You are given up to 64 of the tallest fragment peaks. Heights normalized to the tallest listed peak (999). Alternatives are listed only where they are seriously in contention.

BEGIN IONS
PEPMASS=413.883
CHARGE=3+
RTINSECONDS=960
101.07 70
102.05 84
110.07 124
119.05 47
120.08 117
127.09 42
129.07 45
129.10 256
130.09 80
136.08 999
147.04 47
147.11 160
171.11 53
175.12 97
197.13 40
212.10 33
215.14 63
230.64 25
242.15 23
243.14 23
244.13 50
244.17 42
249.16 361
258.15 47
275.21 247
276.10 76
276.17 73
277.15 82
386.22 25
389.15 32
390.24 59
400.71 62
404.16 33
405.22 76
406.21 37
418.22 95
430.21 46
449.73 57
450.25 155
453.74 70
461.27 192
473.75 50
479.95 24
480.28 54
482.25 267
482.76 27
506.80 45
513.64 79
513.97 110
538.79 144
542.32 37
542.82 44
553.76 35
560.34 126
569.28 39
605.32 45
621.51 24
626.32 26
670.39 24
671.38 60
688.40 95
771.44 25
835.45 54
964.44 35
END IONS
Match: YLGAM[Oxidation]QVADKK [99%]
Modifications: oxidation on M5; Molecular formula: C54H90N14O17S; Theoretical neutral mass: 1238.6329 Da; Bond coverage: 10 of 10; Observed mass: 1238.627 Da; Stretches of unproven order: none
Peak labels:
147.11	y1
275.21	y2
390.24	y3
461.27	y4
560.34	y5
688.40	y6
418.22	y7++
453.74	y8++
482.25	y9++
538.79	y10++
277.15	b2
405.22	b4
129.10	y1-H2O
130.09	y1-NH3
542.32	y5-H2O
670.39	y6-H2O
671.38	y6-NH3
771.44	y7-CH4SO
386.22	y7-CH4SO++
450.25	y9-CH4SO++
473.75	y9-NH3++
249.16	a2
129.07	int(GA)
171.11	int(LG)
244.13	int(DK)
276.10	int(M[Oxidation]Q)
404.16	int(GAM[Oxidation]Q)
101.07	imm Q
136.08	imm Y

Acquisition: The sample comes from Homo sapiens. Proteins were digested with trypsin. Fragmentation type: HCD.